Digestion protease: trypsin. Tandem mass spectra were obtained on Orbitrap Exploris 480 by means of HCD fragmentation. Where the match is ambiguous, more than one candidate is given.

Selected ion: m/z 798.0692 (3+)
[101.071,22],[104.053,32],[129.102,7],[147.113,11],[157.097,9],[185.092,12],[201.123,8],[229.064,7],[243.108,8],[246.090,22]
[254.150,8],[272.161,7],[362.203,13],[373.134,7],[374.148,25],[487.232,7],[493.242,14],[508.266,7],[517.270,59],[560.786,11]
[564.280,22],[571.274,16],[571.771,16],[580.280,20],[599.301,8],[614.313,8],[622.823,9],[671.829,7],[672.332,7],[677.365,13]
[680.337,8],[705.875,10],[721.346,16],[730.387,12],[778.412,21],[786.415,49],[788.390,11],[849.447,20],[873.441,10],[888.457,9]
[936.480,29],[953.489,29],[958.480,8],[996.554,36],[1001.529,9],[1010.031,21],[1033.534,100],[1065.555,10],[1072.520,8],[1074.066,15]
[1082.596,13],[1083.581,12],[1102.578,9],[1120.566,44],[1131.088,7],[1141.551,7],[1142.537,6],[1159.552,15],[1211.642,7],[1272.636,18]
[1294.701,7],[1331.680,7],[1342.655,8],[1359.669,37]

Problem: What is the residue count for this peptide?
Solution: It contains 22 residues.

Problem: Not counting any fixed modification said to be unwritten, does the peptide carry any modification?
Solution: No reportable modification.

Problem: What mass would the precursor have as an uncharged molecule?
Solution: The value is 2391.186 Da, the product of (m/z − 1.00728) and 3.

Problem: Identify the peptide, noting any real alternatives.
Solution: MNQLSDRLNSLSPSATLAMSQK
Confidence: high, 99%
Other contenders: none close

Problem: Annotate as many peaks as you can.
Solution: 147.11 y1, 362.20 y3, 493.24 y4, 564.28 y5, 677.37 y6, 778.41 y7, 849.45 y8, 936.48 y9, 1033.53 y10, 517.27 y10^2, 1120.57 y11, 560.79 y11^2, 953.49 y18^2, 1010.03 y19^2, 1074.07 y20^2, 1131.09 y21^2, 246.09 b2, 374.15 b3, 487.23 b4, 958.48 b8, 1072.52 b9, 1159.55 b10, 580.28 b10^2, 1272.64 b11, 1359.67 b12, 680.34 b12^2, 129.10 y1-18, 508.27 y10-18^2, 1065.56 y20-17^2, 229.06 b2-17, 1141.55 b10-18, 571.27 b10-18^2, 571.77 b10-17^2, 671.83 b12-17^2, 1331.68 a12, 157.10 int(SP-28), 185.09 int(SP), 201.12 int(LS), 243.11 int(NQ), 101.07 imm(Q), 104.05 imm(M), 672.33 b12-17^2+i